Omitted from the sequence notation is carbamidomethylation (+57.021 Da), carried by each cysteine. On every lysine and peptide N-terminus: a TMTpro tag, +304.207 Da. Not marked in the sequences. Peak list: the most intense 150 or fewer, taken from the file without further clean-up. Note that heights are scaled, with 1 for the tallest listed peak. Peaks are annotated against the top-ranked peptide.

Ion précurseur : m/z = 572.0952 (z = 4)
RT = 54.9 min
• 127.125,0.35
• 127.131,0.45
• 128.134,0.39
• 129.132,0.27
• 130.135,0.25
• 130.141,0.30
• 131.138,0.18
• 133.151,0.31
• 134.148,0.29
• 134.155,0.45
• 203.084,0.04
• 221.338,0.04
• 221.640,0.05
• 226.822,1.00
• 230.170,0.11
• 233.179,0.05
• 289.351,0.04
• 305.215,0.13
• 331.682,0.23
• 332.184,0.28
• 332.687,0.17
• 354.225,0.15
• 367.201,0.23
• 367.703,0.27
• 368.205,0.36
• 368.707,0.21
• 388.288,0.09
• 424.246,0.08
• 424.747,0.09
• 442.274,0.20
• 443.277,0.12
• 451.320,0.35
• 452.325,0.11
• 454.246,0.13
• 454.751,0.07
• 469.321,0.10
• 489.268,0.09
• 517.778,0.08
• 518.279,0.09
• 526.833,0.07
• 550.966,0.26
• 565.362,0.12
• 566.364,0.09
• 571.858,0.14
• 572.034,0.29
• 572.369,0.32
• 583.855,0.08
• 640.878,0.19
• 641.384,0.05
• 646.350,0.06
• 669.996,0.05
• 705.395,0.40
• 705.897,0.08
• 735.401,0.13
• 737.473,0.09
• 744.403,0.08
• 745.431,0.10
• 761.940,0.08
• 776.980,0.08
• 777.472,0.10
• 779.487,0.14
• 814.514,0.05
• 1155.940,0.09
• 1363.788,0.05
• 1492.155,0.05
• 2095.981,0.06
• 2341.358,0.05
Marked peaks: 451.320 (y1), 469.321 (b3++), 526.833 (b4++), 583.855 (b5++), 640.878 (b6++), 705.395 (b7++), 761.940 (b8++), 305.215 (cleaved tag), 127.125 (reporter ion), 127.131 (reporter ion), 128.134 (reporter ion), 129.132 (reporter ion), 130.135 (reporter ion), 130.141 (reporter ion), 131.138 (reporter ion), 133.151 (reporter ion), 134.148 (reporter ion), 134.155 (reporter ion), 452.325 (y1 isotope), 641.384 (b6++ isotope), 705.897 (b7++ isotope)
Proposed peptides:
* TVKDNNEIALQK (confidence 99%)
Calculated monoisotopic mass: 2284.3572 Da
Intensity explained: 42%
Bond coverage: 7 of 11
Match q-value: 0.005

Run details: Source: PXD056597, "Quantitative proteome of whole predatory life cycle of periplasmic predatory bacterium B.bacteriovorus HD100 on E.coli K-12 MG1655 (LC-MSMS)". Taxonomy: Bdellovibrio bacteriovorus HD100. The sample: strain: HD100 and K-12 MG1655; material: cell pellet; genotype: wild type; medium: Ca/HEPES buffer. Digest: trypsin. Run on Orbitrap Fusion Lumos.